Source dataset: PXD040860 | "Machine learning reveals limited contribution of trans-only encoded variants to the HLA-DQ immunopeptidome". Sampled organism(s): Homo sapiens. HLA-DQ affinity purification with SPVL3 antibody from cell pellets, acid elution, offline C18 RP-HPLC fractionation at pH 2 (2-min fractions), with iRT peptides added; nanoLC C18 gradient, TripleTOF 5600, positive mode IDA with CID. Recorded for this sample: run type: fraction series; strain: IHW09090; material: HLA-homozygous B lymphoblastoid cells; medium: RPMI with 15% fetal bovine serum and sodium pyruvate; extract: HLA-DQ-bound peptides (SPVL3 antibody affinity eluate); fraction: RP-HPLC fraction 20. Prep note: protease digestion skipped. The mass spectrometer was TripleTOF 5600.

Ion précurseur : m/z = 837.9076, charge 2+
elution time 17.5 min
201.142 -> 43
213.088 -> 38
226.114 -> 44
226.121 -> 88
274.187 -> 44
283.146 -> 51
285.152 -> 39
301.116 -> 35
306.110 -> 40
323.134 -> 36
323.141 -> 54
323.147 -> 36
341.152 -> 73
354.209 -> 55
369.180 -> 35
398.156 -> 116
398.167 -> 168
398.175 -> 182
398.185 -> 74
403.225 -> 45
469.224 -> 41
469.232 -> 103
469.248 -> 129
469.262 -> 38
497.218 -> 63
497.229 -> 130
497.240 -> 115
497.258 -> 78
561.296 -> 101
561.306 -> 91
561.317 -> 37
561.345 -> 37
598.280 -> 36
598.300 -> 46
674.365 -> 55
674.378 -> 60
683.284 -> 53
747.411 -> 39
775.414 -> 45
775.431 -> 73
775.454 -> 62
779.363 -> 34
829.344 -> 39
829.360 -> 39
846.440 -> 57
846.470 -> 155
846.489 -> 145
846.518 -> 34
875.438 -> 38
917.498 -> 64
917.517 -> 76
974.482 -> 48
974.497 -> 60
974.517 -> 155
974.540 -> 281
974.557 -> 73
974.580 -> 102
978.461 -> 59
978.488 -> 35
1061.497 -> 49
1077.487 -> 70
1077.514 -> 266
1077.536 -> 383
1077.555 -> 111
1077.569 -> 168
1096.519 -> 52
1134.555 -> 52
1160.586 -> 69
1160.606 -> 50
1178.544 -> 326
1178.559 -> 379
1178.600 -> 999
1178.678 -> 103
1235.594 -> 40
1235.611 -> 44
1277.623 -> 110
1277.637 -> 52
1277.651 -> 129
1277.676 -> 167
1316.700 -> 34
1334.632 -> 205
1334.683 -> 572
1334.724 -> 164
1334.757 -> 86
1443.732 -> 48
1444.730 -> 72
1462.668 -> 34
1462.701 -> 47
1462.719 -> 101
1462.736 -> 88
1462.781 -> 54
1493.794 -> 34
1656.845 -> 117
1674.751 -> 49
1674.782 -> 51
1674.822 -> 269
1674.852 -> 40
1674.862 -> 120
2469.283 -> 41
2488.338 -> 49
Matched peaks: y2 (274.187), y3 (403.225), y5 (561.296), y6 (674.378), y7 (775.431), y8 (846.470), y9 (917.498), y10 (974.517), y11 (1077.536), y12 (1178.600), y13 (1277.651), y14 (1334.683), y15 (1462.736), b2 (213.088), b3 (341.152), b4 (398.167), b5 (497.240), b6 (598.280), b9 (829.344), b16^2+ (779.363), y12-18 (1160.586), y15-18 (1444.730), b3-18 (323.134), b7-18 (683.284), b12-18 (1096.519)
What it could be:
  DPQGVTCGAATLSAERV: secure, 99%
Mods: none
Molecular formula: C68H115N21O26S
Mass error: -2.2 ppm
Backbone bonds with an ion: 14 of 16
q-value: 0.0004
From protein: Interleukin-12 subunit beta (IL12B, P29460)
Location: 164-180
Order taken from the database: D1-P2, S13-A14